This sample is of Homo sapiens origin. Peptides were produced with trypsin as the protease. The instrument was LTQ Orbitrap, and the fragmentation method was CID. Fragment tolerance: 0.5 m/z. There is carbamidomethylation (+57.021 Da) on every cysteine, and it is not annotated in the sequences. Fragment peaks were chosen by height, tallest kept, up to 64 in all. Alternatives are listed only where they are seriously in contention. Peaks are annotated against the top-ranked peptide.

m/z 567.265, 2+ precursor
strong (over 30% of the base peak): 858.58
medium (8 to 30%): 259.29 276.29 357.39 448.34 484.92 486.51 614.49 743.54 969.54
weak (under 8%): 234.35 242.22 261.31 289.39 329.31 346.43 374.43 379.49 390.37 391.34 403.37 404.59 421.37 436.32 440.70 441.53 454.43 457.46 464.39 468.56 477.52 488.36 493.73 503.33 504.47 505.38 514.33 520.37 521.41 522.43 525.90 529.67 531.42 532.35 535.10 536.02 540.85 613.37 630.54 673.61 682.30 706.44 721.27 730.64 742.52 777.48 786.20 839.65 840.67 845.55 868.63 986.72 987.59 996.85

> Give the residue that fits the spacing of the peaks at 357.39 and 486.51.
The gap equals 129.12 and corresponds to glutamate (E), which has a residue mass of 129.04.

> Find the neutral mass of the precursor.
Subtract 1.00728 from the m/z and multiply the result by 2: 1132.515 Da.

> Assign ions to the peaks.
357.39 y3; 486.51 y4; 614.49 y6; 743.54 y7; 858.58 y8; 276.29 b2; 391.34 b3; 520.37 b4; 777.48 b7; 987.59 b9; 484.92 y9-H2O 2+; 259.29 b2-NH3; 503.33 b4-NH3; 969.54 b9-H2O

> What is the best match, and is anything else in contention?
FQDEGAEPLK
Assignment confidence: 99%

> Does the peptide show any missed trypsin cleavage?
Missed sites: 0.